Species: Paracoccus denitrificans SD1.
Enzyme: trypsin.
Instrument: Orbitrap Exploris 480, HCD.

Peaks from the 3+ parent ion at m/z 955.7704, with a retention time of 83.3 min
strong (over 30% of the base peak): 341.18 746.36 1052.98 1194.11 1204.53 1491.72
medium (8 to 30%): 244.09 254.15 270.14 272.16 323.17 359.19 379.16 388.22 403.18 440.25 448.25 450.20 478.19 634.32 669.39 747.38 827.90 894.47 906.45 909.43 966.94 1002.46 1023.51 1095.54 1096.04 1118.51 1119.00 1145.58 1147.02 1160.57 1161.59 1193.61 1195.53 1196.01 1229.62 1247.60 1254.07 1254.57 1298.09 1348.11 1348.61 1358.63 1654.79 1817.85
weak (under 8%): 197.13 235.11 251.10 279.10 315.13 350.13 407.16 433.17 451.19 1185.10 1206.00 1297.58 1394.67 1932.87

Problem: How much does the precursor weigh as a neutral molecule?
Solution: Applying (m/z − 1.00728) × 3 yields 2864.289 Da.

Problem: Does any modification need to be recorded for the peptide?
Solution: Modifications to report: none.

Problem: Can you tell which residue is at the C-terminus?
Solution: The residue is arginine (R).

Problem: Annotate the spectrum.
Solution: 448.25 = y4, 634.32 = y6 +GE, 894.47 = y8 +FL, 1023.51 = y9 +E, 1160.57 = y10 +H, 1247.60 = y11 +S, 1394.67 = y12 +F, 1491.72 = y13 +P, 746.36 = y13 2+, 1654.79 = y14 +Y, 827.90 = y14 2+, 1817.85 = y15 +Y, 909.43 = y15 2+, 1932.87 = y16 +D, 966.94 = y16 2+, 1002.46 = y17 2+ +A, 1052.98 = y18 2+ +T, 1118.51 = y19 2+ +M, 1147.02 = y20 2+ +G, 1204.53 = y21 2+ +D, 1254.07 = y22 2+ +V, 1297.58 = y23 2+ +S, 1348.11 = y24 2+ +T, 272.16 = b3 +AVT, 359.19 = b4 +S, 1195.53 = y21-H2O 2+, 1196.01 = y21-NH3 2+, 254.15 = b3-H2O, 341.18 = b4-H2O, 440.25 = b5-H2O, 235.11 = FS internal, 251.10 = DY-CO internal, 279.10 = DY internal, 350.13 = ADY internal, 403.18 = TSVD internal, 1119.00 = y19 2+ 13C, 1254.57 = y22 2+ 13C, 1298.09 = y23 2+ 13C, 1348.61 = y24 2+ 13C

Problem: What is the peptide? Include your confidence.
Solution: AVTSVDGMTADYYPFSHEFLGETATR
Confidence in the match: 0.99
Not ruled out: none in contention